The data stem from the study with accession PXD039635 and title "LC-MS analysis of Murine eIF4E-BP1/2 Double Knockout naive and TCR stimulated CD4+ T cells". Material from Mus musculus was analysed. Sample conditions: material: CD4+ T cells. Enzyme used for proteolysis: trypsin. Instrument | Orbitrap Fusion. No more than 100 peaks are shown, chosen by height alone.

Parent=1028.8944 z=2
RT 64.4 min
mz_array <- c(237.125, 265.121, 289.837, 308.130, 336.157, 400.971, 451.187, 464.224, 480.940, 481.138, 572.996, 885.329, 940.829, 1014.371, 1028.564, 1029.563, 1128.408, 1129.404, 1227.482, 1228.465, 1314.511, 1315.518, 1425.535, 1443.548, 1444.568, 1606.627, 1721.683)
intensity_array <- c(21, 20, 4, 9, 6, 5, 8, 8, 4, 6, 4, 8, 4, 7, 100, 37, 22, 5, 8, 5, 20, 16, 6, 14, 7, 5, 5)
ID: TYADYESVNEC(+58.01)MEGVC(+58.01)K (prob. 0.99)
Modified residues: carboxymethylation on C11 and carboxymethylation on C16 | Molecular formula: C84H125N19O35S3 | Monoisotopic mass: 2055.7748 Da | Explained intensity: 50% | Species: Mus musculus | Measured neutral mass: 2055.774 Da | Stretches of unproven order: T1-Y2, C11-E13, G14-V15, C16-K17
Peak identities: 308.130 = y2; 464.224 = y4; 885.329 = y7; 1014.371 = y8; 1128.408 = y9; 1227.482 = y10; 1314.511 = y11; 1443.548 = y12; 1606.627 = y13; 265.121 = b2; 336.157 = b3; 451.187 = b4; 1425.535 = y12-H2O; 237.125 = a2; 1129.404 = y9 13C; 1315.518 = y11 13C